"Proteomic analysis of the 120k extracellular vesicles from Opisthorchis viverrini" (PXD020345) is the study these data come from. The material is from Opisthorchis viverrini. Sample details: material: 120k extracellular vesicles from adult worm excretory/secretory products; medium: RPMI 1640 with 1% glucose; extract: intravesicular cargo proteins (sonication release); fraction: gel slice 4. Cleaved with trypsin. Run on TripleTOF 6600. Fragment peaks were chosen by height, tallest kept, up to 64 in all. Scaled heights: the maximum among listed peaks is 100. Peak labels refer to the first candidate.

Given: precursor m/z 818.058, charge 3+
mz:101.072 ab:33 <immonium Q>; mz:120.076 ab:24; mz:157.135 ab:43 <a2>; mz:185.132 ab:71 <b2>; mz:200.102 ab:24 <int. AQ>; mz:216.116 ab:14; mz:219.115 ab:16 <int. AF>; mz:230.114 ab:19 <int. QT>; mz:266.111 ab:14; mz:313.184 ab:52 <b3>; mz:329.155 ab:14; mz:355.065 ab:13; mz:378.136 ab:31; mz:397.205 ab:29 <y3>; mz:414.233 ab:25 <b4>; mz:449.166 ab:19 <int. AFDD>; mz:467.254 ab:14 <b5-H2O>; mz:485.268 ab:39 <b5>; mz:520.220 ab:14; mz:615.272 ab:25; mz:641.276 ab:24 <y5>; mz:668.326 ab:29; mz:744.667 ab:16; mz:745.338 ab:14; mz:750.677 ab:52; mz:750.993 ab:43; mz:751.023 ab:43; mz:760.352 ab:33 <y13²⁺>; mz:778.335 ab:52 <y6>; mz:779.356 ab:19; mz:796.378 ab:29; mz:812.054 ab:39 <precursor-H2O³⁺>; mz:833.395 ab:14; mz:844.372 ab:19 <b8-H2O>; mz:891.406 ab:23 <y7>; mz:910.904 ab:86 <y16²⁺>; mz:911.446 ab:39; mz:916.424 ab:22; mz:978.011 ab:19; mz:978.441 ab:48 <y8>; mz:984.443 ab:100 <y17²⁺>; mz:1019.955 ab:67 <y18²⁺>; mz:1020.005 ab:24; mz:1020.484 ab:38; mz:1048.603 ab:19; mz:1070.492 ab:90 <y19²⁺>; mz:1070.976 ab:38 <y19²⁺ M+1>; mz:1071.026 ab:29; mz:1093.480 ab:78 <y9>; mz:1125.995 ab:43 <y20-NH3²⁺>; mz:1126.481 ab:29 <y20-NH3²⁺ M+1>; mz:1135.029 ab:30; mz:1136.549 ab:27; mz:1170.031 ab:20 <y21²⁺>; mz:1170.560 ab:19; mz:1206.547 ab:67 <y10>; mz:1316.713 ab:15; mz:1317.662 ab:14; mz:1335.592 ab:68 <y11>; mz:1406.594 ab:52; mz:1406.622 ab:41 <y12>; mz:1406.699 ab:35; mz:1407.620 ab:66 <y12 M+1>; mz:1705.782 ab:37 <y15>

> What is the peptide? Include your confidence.
LAQTAFDDALAELDSLHEDSYK [99%]

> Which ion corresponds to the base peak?
That's y17²⁺ at m/z 984.443, in other words the last 17 residues (FDDALAELDSLHEDSYK), charge 2+.

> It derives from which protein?
14-3-3 domain-containing protein (T265_13582, A0A075AG62), residues 208 to 229; the same sequence is also encoded elsewhere (other genes: 1).